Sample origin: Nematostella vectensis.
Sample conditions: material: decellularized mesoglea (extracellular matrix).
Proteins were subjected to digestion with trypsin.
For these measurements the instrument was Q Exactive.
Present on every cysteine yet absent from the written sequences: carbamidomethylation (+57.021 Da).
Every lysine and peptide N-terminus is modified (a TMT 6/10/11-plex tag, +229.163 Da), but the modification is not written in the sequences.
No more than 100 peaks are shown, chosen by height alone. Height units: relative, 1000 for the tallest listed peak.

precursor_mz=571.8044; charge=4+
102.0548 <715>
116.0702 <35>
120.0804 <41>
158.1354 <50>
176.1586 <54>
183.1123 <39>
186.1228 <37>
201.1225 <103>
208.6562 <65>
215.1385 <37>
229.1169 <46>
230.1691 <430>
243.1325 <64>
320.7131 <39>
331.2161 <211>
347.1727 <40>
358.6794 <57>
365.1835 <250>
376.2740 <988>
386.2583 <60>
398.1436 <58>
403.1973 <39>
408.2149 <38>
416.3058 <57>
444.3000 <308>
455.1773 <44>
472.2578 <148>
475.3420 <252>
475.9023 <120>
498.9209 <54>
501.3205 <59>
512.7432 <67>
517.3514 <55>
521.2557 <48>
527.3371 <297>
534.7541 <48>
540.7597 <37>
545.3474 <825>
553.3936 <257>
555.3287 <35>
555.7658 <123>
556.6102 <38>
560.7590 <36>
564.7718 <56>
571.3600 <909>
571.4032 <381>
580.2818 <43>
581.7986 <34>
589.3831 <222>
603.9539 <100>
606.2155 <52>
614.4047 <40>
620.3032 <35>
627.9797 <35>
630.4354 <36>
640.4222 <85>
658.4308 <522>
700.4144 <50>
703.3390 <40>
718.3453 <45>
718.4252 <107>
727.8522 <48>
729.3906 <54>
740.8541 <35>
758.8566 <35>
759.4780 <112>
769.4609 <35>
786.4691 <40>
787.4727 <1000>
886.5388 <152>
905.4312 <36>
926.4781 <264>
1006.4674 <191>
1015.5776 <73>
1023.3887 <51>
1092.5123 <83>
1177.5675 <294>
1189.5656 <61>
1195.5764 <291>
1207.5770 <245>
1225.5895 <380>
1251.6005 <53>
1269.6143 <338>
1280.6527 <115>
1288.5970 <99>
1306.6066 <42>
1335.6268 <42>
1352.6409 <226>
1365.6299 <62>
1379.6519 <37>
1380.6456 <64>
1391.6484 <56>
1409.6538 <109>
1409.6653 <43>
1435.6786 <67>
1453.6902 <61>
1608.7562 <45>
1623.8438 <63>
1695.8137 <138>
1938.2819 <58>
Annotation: 376.2740 y1 +K, 475.3420 y2 +V, 589.3831 y3 +N, 718.4252 y4 +E, 1269.6143 y9, 331.2161 b1 +T, 444.3000 b2 +I, 545.3474 b3 +T, 658.4308 b4 +L, 787.4727 b5 +E, 886.5388 b6 +V, 1015.5776 b7 +E, 1352.6409 b10 +PSD(+37.95), 1453.6902 b11 +T, 1695.8137 b13 +IE, 700.4144 y4-H2O, 534.7541 y7-NH3^2, 1251.6005 y9-H2O, 1380.6456 y10-H2O, 740.8541 y11-NH3^2, 1608.7562 y12-H2O, 527.3371 b3-H2O, 640.4222 b4-H2O, 769.4609 b5-H2O, 1435.6786 b11-H2O, 416.3058 a2, 517.3514 a3, 630.4354 a4, 759.4780 a5, 201.1225 int EV-CO, 215.1385 int IT, 229.1169 int EV, 243.1325 int LE, 102.0548 Imm-E, 230.1691 tag ion
Top candidate: TITLEVEPSDTIENVK with a calcium ion in place of two protons (+37.947 Da); the site is not settled, 0.90
Observed mass: 2283.188 Da